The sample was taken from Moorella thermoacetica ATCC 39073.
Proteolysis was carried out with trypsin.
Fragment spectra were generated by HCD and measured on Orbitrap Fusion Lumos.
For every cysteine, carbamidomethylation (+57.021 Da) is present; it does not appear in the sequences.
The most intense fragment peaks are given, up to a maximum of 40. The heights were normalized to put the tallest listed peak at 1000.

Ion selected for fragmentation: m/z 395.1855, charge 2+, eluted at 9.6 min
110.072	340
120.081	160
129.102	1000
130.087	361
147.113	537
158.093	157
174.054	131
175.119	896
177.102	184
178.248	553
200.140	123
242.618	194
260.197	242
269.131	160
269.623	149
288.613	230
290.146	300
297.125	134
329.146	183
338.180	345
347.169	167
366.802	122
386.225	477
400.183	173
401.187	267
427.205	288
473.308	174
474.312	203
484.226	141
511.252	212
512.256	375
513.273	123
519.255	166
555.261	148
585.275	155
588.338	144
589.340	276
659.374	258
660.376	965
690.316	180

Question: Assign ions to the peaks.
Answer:
y1: 175.119
y2: 290.146
y3: 347.169
y4: 484.226
y4++: 242.618
y5: 585.275
y1-NH3: 158.093
a2: 177.102
imm H: 110.072
imm F: 120.081

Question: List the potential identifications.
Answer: GFTHGDR
Probability correct: 99%